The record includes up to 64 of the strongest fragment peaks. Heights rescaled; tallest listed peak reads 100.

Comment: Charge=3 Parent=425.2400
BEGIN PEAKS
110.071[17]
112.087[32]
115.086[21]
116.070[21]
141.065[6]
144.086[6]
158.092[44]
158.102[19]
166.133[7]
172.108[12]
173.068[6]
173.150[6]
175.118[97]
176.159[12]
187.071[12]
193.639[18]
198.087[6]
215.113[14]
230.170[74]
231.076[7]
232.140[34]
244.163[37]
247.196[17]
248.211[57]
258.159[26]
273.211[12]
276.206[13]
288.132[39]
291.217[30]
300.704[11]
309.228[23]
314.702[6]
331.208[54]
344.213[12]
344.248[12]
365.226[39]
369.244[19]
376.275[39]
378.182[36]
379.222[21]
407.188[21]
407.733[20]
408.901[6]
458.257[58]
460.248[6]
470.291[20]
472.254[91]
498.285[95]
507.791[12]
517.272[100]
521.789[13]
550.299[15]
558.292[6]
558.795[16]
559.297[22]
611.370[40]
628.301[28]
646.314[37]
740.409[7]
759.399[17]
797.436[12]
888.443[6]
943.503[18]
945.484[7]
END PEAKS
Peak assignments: 175.12 is y1, 232.14 is y2, 331.21 is y3, 460.25 is y4, 517.27 is y5, 646.31 is y6, 759.40 is y7, 888.44 is y8, 193.64 is b1²⁺, 258.16 is b2²⁺, 314.70 is b3²⁺, 379.22 is b4²⁺, 407.73 is b5²⁺, 943.50 is b6, 472.25 is b6²⁺, 521.79 is b7²⁺, 550.30 is b8²⁺, 158.09 is y1-NH3, 215.11 is y2-NH3, 628.30 is y6-H2O, 498.29 is b2-NH3, 611.37 is b3-NH3, 740.41 is b4-NH3, 797.44 is b5-NH3, 187.07 is EG internal, 112.09 is imm R-NH3, 230.17 is intact tag
First choice: [+229.1629]-RELEGEVGR
Confidence: confident, 99%
Modifications: a TMT 6/10/11-plex tag on the N-terminus | Mass error: -0.6 ppm | Share of listed intensity explained: 57% | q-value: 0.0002 | Species: Chlamydomonas reinhardtii

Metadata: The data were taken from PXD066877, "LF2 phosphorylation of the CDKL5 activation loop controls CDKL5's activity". Sample species: Chlamydomonas reinhardtii. Sample conditions: method: TMT 6-plex, Q Exactive Plus. Digestion enzyme: trypsin. Fragmented by HCD.